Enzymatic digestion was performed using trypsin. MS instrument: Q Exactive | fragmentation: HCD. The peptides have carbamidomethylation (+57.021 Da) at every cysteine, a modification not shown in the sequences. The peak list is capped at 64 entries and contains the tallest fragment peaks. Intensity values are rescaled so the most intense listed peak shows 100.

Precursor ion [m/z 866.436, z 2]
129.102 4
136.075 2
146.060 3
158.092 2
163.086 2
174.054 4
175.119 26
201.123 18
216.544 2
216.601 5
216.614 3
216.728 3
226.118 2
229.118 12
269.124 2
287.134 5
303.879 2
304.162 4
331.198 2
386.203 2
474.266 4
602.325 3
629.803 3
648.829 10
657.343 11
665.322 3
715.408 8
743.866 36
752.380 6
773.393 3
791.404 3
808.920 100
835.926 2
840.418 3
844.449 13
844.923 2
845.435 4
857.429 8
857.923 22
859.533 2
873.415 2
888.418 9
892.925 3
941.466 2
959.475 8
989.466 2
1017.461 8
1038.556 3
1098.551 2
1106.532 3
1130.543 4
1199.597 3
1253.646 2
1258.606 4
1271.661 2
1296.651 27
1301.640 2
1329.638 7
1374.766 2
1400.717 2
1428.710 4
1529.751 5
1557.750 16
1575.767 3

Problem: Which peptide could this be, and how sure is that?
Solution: DIW(kyn)PTRDEIQAVER
ID confidence: 0.90

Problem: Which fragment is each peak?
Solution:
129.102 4 ?
136.075 2 ?
146.060 3 ?
158.092 2 y1-NH3
163.086 2 ?
174.054 4 ?
175.119 26 y1
201.123 18 a2
216.544 2 ?
216.601 5 ?
216.614 3 ?
216.728 3 ?
226.118 2 ?
229.118 12 b2
269.124 2 ?
287.134 5 y2-NH3
303.879 2 ?
304.162 4 y2
331.198 2 ?
386.203 2 y3-NH3
474.266 4 y4
602.325 3 y5
629.803 3 b10 2+
648.829 10 y11-NH3 2+
657.343 11 y11 2+
665.322 3 b11 2+
715.408 8 y6
743.866 36 y12-NH3 2+
752.380 6 y12 2+
773.393 3 b6
791.404 3 ?
808.920 100 y13 2+
835.926 2 ?
840.418 3 ?
844.449 13 y7
844.923 2 ?
845.435 4 ?
857.429 8 precursor-H2O 2+
857.923 22 precursor-NH3 2+
859.533 2 ?
873.415 2 ?
888.418 9 b7
892.925 3 ?
941.466 2 y8-H2O
959.475 8 y8
989.466 2 a8
1017.461 8 b8
1038.556 3 ?
1098.551 2 y9-NH3
1106.532 3 ?
1130.543 4 b9
1199.597 3 y10-NH3
1253.646 2 ?
1258.606 4 b10
1271.661 2 ?
1296.651 27 y11-NH3
1301.640 2 a11
1329.638 7 b11
1374.766 2 ?
1400.717 2 a12
1428.710 4 b12
1529.751 5 a13
1557.750 16 b13
1575.767 3 ?

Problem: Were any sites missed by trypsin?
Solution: The sequence shows 1: after R6.

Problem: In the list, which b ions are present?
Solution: b2, b6, b7, b8, b9, b10, b11, b12 and b13.

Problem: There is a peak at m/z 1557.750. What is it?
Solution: mz=1557.750; ion=b13; description=the first 13 residues (DIWPTRDEIQAVE), charge 1+

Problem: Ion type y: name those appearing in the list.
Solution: y1, y2, y4, y5, y6, y7, y8, y11, y12 and y13.